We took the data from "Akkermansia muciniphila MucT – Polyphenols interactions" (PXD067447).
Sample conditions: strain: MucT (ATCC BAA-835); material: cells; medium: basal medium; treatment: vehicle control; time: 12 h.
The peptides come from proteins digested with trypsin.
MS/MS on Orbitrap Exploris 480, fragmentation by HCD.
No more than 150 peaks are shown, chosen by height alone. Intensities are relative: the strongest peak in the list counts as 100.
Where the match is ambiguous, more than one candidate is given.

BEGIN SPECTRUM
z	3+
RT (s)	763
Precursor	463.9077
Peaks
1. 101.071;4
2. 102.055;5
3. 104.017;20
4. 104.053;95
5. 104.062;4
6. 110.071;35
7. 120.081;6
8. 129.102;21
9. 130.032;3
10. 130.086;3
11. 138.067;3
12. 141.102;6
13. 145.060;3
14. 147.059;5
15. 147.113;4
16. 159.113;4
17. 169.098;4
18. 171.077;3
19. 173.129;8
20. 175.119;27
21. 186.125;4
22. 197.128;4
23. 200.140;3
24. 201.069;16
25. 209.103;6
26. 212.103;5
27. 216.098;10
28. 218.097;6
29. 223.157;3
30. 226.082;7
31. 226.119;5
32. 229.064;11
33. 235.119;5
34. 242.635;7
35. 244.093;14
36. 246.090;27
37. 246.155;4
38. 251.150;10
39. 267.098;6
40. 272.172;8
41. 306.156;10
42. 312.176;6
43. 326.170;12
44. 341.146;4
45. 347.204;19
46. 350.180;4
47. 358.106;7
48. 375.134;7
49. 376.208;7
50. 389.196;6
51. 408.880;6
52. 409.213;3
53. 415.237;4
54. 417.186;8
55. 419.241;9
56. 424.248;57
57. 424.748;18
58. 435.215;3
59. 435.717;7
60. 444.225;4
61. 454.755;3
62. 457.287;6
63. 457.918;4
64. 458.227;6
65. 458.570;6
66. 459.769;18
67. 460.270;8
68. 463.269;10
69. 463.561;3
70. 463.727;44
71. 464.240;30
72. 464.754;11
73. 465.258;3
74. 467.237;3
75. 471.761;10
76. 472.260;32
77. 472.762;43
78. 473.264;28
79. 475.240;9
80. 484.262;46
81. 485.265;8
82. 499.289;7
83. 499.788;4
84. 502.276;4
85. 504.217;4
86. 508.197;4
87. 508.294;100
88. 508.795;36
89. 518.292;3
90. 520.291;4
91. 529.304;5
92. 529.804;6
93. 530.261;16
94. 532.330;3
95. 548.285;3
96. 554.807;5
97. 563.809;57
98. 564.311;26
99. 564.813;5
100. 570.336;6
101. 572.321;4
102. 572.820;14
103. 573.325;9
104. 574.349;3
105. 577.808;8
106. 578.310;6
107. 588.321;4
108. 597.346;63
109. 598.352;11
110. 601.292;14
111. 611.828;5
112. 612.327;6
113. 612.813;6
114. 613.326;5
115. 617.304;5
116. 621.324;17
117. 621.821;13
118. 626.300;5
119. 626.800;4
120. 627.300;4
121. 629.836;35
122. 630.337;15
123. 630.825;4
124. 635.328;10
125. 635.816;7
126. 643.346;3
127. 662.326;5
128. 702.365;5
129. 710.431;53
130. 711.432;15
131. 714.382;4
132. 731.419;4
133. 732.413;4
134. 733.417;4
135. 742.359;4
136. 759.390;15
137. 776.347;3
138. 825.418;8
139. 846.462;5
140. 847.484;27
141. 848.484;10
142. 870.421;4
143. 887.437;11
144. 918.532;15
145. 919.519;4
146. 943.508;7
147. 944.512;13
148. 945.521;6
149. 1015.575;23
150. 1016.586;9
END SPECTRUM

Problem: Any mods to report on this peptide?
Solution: No modifications to list.

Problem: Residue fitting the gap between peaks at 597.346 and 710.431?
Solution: The separation is 113.085, consistent with leucine or isoleucine (L/I) at residue mass 113.084.

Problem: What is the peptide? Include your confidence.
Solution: MNEPAHLIHTAR (99%)

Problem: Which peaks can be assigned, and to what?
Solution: 102.055 is imm(E), 104.053 is imm(M), 110.071 is imm(H), 141.102 is internal PA-CO, 169.098 is internal PA, 175.119 is y1, 209.103 is internal AH, 216.098 is internal NE-CO, 218.097 is a2, 223.157 is internal HL-CO, 226.082 is internal NE-H2O, 229.064 is b2-NH3, 242.635 is y4++, 244.093 is internal NE, 246.090 is b2, 246.155 is y2, 251.150 is internal HL, 306.156 is internal PAH, 341.146 is internal NEP, 347.204 is y3, 358.106 is b3-NH3, 375.134 is b3, 419.241 is internal PAHL, 424.248 is y7++, 424.748 is y7++ M+1, 458.227 is precursor-NH3+++, 459.769 is y8++, 460.270 is y8++ M+1, 467.237 is y4-NH3, 484.262 is y4, 485.265 is y4 M+1, 499.289 is y9-H2O++, 499.788 is y9-H2O++ M+1, 508.294 is y9++, 508.795 is y9++ M+1, 563.809 is y10-H2O++, 564.311 is y10-H2O++ M+1, 564.813 is y10-H2O++ M+2, 572.820 is y10++, 573.325 is y10++ M+1, 597.346 is y5, 598.352 is y5 M+1, 621.324 is y11-NH3++, 621.821 is y11-NH3++ M+1, 629.836 is y11++, 630.337 is y11++ M+1, 710.431 is y6, 711.432 is y6 M+1, 776.347 is b7-NH3, 847.484 is y7, 848.484 is y7 M+1, 918.532 is y8, 1015.575 is y9, 1016.586 is y9 M+1

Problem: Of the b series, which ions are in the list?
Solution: b2 and b3.